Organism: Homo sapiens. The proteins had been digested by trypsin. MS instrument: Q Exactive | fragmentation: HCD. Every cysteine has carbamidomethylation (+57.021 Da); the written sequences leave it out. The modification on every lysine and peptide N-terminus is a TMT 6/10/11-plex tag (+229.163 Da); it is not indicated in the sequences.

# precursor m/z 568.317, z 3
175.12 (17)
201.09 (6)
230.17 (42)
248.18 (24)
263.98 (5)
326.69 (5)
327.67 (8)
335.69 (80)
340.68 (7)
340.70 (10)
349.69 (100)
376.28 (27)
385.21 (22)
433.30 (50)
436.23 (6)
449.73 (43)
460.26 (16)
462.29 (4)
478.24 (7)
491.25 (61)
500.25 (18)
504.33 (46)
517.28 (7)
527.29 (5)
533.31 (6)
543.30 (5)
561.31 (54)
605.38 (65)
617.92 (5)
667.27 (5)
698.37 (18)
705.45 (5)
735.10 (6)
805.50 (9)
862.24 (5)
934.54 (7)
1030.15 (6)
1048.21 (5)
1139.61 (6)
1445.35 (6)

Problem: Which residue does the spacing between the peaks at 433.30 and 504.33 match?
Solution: The gap comes to 71.03. The residue that fits is alanine (A), residue mass 71.04.

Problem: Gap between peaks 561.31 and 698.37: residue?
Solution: gap=137.06; residue=histidine (H); residue mass=137.06

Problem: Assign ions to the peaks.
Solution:
y1 +K: 376.28
y2 +G: 433.30
y3 +A: 504.33
y4 +T: 605.38
y6 +TV: 805.50
y7 +E: 934.54
b2 +TE: 460.26
b3 +T: 561.31
b4 +H: 698.37
b4++: 349.69
b5++ +A: 385.21
b6++ +E: 449.73
b7++ +T: 500.25
b3-H2O: 543.30
b4-H2O++: 340.68
b7-H2O++: 491.25
a3: 533.31
internal AE: 201.09
intact tag: 230.17

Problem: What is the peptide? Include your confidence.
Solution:
- TETHAETVTAGK, probability 99%

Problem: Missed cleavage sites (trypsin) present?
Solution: There are none.

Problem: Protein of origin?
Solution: Transcription factor 20 (TCF20, Q9UGU0), residues 1447 to 1458.

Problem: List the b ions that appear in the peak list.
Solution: b2, b3, b4, b5, b6 and b7.